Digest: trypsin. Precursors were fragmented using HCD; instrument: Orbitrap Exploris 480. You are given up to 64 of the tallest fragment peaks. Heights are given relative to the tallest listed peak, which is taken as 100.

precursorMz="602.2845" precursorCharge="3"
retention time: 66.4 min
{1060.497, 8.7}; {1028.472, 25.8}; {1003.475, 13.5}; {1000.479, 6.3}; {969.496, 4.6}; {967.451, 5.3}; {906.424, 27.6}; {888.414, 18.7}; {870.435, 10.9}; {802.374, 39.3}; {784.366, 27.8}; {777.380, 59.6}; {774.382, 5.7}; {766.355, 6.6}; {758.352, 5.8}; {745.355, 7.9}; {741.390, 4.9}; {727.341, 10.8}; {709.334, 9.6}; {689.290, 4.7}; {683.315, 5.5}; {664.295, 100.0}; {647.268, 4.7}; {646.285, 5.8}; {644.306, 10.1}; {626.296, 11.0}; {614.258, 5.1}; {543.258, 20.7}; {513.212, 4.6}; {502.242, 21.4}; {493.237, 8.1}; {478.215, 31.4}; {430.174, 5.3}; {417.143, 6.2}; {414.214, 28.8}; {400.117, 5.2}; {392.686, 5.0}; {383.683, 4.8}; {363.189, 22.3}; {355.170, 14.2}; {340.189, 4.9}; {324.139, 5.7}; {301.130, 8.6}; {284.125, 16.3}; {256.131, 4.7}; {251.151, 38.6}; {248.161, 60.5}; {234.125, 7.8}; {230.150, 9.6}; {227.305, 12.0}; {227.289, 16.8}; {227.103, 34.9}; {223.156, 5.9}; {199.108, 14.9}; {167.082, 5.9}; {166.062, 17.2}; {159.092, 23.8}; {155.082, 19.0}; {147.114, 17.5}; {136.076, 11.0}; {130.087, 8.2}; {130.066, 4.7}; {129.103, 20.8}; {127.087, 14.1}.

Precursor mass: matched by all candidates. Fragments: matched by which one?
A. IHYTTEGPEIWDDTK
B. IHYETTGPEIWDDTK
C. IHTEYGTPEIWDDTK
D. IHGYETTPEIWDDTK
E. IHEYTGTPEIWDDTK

Candidate B. Matched b and y ions: 15 for A, 17 for B, 14 for C, 12 for D and 14 for E.

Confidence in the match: 0.99
Peak labels: 147.114 y1; 248.161 y2; 363.189 y3; 478.215 y4; 664.295 y5; 777.380 y6; 906.424 y7; 1003.475 y8; 502.242 y8^2; 1060.497 y9; 251.151 b2; 414.214 b3; 543.258 b4; 644.306 b5; 745.355 b6; 802.374 b7; 1028.472 b9; 129.103 y1-H2O; 130.087 y1-NH3; 230.150 y2-H2O; 646.285 y5-H2O; 647.268 y5-NH3; 324.139 y5-NH3^2; 888.414 y7-H2O; 493.237 y8-H2O^2; 626.296 b5-H2O; 727.341 b6-H2O; 784.366 b7-H2O; 392.686 b7-H2O^2; 223.156 a2; 774.382 a7; 1000.479 a9; 127.087 GP-CO internal; 155.082 GP internal; 199.108 PE-CO internal; 227.103 PE internal; 256.131 TGP internal; 284.125 GPE internal; 301.130 HY internal; 340.189 PEI internal; 417.143 WDD internal; 430.174 HYE internal; 136.076 immonium Y; 159.092 immonium W